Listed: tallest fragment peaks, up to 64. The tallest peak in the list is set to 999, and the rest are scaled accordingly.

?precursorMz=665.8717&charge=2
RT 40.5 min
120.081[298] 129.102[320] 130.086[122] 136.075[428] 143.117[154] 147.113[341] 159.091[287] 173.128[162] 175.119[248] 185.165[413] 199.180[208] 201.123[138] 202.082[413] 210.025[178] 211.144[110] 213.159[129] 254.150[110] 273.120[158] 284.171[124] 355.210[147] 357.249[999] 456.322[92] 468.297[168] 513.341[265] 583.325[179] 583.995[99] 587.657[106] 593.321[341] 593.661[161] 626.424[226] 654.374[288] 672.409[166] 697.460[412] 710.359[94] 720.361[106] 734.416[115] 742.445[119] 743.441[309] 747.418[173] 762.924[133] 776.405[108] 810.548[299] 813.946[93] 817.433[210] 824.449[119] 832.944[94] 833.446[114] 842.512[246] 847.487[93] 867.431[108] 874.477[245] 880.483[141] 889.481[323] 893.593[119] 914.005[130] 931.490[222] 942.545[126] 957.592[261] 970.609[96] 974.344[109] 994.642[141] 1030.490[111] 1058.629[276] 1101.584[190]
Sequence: SNATM[+15.9949]LALGVPIK
How sure: 99%
Molecular formula: C58H103N15O18S
Monoisotopic mass: 1329.7326 Da
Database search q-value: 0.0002
Assignments: 129.102 -> y1-H2O, 130.086 -> y1-NH3, 147.113 -> y1, 202.082 -> b2, 254.150 -> internal-GVP, 273.120 -> b3, 357.249 -> y3, 456.322 -> y4, 513.341 -> y5, 626.424 -> y6, 697.460 -> y7, 810.548 -> y8, 1058.629 -> y10

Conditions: Cleaved with trypsin. Peptides were fragmented with HCD and the spectra were recorded on LTQ Orbitrap Elite.